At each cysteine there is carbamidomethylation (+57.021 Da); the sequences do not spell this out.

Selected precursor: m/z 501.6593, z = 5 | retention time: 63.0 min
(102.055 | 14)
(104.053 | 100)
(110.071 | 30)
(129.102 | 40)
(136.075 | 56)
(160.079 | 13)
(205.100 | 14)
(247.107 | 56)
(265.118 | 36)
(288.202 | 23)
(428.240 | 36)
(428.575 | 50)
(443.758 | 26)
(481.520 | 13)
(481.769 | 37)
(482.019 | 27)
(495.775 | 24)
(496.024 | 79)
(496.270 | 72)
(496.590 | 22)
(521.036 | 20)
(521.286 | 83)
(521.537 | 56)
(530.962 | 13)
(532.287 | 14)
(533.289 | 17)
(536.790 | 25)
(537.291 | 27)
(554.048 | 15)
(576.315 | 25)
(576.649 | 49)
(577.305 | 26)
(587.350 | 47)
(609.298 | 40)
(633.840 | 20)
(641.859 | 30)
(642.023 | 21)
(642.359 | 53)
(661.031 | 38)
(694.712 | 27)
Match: EYMTGPVHGIHPLAN(+0.98)GGGKGLELR
ID confidence: fair, 70%
Alternatives: none of these (speculative, 30%)
Precursor neutral mass: 2503.260 Da
Ions assigned:
288.20 → y2
587.35 → y5
443.76 → y9^2+
536.79 → y11^2+
641.86 → y13^2+
428.24 → y13^3+
576.32 → y17^3+
102.06 → a1
265.12 → a2
104.05 → immonium M
110.07 → immonium H
136.08 → immonium Y
428.58 → y13^3+ M+1
537.29 → y11^2+ M+1
576.65 → y17^3+ M+1

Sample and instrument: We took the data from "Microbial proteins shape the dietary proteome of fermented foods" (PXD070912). The sample: material: tempeh; extract: SDS lysate, S-Trap tryptic peptides. The protease used was trypsin. Acquisition: HCD on Orbitrap Exploris 480.